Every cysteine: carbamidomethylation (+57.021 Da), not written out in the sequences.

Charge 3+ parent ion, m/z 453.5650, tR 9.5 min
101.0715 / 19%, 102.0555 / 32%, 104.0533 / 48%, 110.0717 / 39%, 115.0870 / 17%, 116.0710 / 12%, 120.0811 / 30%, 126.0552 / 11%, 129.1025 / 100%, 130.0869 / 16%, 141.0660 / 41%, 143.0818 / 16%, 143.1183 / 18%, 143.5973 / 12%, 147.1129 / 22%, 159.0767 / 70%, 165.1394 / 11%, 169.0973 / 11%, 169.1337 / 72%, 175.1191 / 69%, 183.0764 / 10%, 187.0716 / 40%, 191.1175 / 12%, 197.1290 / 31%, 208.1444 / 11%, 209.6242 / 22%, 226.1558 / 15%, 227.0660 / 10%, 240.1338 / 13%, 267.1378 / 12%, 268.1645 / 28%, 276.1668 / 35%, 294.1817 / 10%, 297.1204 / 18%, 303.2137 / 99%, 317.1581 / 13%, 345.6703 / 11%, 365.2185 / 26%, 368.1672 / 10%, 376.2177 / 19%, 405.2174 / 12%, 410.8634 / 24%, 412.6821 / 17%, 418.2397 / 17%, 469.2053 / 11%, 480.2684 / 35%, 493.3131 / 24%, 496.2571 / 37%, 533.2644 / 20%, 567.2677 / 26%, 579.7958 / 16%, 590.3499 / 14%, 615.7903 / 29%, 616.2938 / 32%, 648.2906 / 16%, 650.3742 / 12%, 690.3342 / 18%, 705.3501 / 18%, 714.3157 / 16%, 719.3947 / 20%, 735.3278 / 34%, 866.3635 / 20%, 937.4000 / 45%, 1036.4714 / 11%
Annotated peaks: 104.05: imm. M, 143.60: y2-NH3 2+, 175.12: y1, 208.14: b2-H2O, 209.62: y3 2+, 226.16: b2, 267.14: y4 2+, 268.16: int. PVA, 294.18: int. PPV, 303.21: y2, 365.22: int. PPVA, 368.17: y6 2+, 410.86: y11 3+, 418.24: y3, 469.21: y8 2+, 493.31: b5, 496.26: int. PPVAM, 533.26: y4, 567.27: y10 2+, 615.79: y11 2+, 616.29: y11 2+ 13C, 648.29: y5, 735.33: y6, 866.36: y7, 937.40: y8, 1036.47: y9
Sequence: KPPVAMSDDDKR (prob. 0.99)
Calculated monoisotopic mass: 1357.6660 Da
Bond coverage: 11 of 11
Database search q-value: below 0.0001
Protein match: Chain length determinant family protein (MXAN_7421, Q1CVP6)
Measured neutral mass: 1357.673 Da
Order not fixed by the main ion series: none

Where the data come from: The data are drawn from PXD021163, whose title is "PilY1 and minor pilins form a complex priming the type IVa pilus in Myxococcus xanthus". In terms of species, the sample is from Myxococcus xanthus DK 1622. Sample conditions: strain: DK1622 derivative. enzyme=trypsin. Spectrometer: Q Exactive.